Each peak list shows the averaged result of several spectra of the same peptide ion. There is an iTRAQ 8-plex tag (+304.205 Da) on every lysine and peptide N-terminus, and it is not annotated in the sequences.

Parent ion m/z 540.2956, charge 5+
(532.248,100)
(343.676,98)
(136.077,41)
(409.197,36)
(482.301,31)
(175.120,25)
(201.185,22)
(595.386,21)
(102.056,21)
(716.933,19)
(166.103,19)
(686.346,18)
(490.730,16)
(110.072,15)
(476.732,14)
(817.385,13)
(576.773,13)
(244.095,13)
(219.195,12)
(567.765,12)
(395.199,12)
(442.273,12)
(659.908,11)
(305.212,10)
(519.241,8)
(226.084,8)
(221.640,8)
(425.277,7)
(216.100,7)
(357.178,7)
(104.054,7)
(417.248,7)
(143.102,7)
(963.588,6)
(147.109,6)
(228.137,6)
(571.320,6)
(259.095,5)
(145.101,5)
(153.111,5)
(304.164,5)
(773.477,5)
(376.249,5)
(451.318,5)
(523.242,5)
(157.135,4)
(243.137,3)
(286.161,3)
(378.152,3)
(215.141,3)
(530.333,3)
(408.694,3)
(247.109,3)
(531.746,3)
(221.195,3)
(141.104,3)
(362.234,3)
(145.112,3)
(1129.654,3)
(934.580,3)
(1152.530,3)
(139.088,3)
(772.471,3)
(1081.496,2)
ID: HEDMYTAINELINKLER
Chance of being right: 0.99
Not ruled out: none in contention
Mods: only the fixed ones | Theoretical neutral mass: 2696.4417 Da | Share of listed intensity explained: 79% | Bond coverage: 15 of 16 | Protein match: Ribosome-associated inhibitor A (raiA, P0AD49) | Taxon: Escherichia coli
Ions assigned: y1 175.120; y2 304.164; y3 417.248; y4(2+) 425.277; y5 963.588; y5(2+) 482.301; y7(2+) 595.386; y8(2+) 659.908; y9(2+) 716.933; y10(2+) 773.477; b1 442.273; b1(2+) 221.640; b2 571.320; b2(2+) 286.161; b3 686.346; b3(2+) 343.676; b4 817.385; b4(2+) 409.197; b5(2+) 490.730; b6 1081.496; b7 1152.530; b7(2+) 576.773; y6-17(2+) 530.333; b6-18(2+) 532.248; b7-18(2+) 567.765; int EL-28 215.141; int NE-28 216.100; int NE-18 226.084; int IN 228.137; int EL 243.137; int NE 244.095; int INE 357.178; E immonium 102.056; M immonium 104.054; H immonium 110.072; Y immonium 136.077; whole tag 305.212

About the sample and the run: Source species: Escherichia coli. For these spectra the fragmentation method was HCD.